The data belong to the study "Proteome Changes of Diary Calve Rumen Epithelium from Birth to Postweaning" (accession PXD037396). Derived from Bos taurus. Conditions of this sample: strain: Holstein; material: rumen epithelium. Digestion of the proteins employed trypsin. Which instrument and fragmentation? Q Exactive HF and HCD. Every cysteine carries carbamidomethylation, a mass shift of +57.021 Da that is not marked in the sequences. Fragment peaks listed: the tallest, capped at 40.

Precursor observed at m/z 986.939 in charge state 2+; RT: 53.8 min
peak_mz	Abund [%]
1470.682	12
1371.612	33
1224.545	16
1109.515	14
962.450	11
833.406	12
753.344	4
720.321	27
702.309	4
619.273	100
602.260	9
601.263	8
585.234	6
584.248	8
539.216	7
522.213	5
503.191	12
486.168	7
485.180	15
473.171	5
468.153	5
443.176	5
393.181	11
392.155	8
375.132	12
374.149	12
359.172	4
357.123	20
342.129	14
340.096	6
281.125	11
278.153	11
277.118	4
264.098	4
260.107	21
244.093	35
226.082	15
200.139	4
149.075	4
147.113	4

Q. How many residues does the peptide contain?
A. Residues: 16.

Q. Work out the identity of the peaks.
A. {"y1": 147.113, "b2-H2O": 226.082, "b2": 244.093, "int MQ": 260.107, "int FE": 277.118, "y2": 278.153, "int PED": 342.129, "b3-H2O": 357.123, "int MQV": 359.172, "int NMQ": 374.149, "b3": 375.132, "y3": 393.181, "int TPED": 443.176, "int PEDM": 473.171, "b4-H2O": 485.180, "b4-NH3": 486.168, "b4": 503.191, "int FDFE": 539.216, "b5-H2O": 584.248, "b5-NH3": 585.234, "y5-H2O": 601.263, "b5": 602.260, "y5": 619.273, "y6-H2O": 702.309, "y6": 720.321, "y7": 833.406, "y8": 962.450, "y9": 1109.515, "y10": 1224.545, "y11": 1371.612, "y12": 1470.682}

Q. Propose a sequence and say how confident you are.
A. ENMQVFDFELTPEDMK [confident]